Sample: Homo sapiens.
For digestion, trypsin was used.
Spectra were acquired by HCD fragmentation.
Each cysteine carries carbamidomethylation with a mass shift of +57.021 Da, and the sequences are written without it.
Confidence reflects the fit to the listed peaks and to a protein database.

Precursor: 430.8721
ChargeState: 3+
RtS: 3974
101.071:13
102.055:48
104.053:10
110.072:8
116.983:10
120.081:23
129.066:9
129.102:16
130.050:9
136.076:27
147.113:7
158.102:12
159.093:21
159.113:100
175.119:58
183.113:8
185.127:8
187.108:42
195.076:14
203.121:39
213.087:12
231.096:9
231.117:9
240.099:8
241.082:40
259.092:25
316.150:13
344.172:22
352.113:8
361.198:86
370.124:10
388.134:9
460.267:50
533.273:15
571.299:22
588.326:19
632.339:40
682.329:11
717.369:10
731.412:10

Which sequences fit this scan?
SVEEEEQVWR [near certain]

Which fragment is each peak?
101.071: imm Q
102.055: imm E
159.093: imm W
159.113: a2
175.119: y1
187.108: b2
231.096: int(EE-28)
241.082: int(EE-18)
259.092: int(EE)
316.150: b3
344.172: y2-17
361.198: y2
370.124: int(EEE-18)
388.134: int(EEE)
460.267: y3
571.299: y4-17
588.326: y4
717.369: y5

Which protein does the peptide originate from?
Ribosome-binding protein 1 (RRBP1, Q9P2E9), residues 1148 to 1157.

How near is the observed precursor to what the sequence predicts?
m/z calculated: 430.8702. Resulting error: +4.4 ppm.

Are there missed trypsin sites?
Zero missed sites.

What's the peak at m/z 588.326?
m/z 588.326 represents y4, namely the last 4 residues (QVWR), charge 1+.